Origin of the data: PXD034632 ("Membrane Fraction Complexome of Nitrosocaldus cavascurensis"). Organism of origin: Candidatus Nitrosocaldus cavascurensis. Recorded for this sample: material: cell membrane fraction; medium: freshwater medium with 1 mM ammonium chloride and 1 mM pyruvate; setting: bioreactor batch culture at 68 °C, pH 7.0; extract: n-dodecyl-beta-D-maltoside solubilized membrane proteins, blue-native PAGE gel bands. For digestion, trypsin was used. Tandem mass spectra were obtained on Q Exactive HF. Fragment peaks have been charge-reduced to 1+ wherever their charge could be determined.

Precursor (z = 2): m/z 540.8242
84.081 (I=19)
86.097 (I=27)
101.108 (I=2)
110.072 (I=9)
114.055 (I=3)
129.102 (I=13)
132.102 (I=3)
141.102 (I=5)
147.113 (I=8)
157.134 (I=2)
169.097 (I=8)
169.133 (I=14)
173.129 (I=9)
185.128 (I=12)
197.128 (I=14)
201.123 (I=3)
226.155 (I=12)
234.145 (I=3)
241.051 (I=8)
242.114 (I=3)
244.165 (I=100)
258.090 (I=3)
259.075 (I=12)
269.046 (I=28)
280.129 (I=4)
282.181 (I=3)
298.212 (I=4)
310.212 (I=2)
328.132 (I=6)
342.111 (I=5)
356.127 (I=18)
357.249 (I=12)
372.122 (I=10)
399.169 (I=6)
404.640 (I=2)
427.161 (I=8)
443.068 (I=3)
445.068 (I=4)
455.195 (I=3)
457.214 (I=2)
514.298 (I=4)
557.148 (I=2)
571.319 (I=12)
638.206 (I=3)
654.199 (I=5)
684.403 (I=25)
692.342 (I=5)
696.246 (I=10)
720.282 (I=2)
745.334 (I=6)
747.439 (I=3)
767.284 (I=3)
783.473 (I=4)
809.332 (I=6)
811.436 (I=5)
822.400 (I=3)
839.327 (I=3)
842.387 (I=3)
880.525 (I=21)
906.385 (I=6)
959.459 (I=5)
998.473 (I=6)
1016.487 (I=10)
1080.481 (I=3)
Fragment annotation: 514.298 is y4, 571.319 is y5 +G, 684.403 is y6 +I, 783.473 is y7 +V, 880.525 is y8 +P, 201.123 is b2 +SI, 173.129 is a2, 86.097 is immonium L/I
Proposed peptide: SIPVIGPELR
P(correct): 99%
Mods: none; Theoretical neutral mass: 1079.6339 Da; Error: -0.0 ppm; Bonds covered: 5 of 9; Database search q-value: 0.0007; Measured neutral mass: 1079.634 Da; Order not fixed by the main ion series: S1-I2, P7-R10